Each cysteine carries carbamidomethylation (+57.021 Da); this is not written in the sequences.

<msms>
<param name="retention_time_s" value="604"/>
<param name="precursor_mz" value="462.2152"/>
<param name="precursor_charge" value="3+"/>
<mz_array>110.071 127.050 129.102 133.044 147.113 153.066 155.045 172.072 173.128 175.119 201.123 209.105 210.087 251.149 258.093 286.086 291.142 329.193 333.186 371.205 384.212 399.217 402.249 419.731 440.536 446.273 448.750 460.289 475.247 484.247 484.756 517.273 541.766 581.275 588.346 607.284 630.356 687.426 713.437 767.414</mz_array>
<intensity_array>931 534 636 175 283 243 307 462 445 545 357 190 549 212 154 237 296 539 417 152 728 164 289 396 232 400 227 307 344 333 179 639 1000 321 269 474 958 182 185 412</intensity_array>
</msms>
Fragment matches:
175.119,y1 +R
402.249,y3 +QV
517.273,y4 +D
630.356,y5 +I
767.414,y6 +H
384.212,y6(2+)
419.731,y7(2+) +A
484.247,y8(2+) +E
541.766,y9(2+) +D
607.284,y10(2+) +M
172.072,b2 +GN
475.247,y8-18(2+)
155.045,b2-17
286.086,b3-17
209.105,internal AH
251.149,internal HI
110.071,immonium H
Top candidate: GNMDEAHIDQVR
Estimated confidence: 0.99
Alternative assignments: none close
Molecular formula: C55H89N19O21S | Monoisotopic mass: 1383.6201 Da | Precursor mass error: +2.6 ppm | Backbone bonds with an ion: 9 of 11 | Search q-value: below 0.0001 | Protein's organism: Homo sapiens | Residues whose order the peaks leave open: G1-N2, Q10-V11

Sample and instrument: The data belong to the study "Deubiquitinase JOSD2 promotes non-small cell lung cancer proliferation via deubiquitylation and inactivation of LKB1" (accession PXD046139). This sample is of Homo sapiens origin. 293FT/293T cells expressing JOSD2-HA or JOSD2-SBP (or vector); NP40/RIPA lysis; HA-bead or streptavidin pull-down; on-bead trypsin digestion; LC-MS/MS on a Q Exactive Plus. Recorded for this sample: material: cell lysate affinity pull-down. Proteolysis: trypsin. The measurements used Q Exactive Plus as the mass spectrometer and HCD for fragmentation.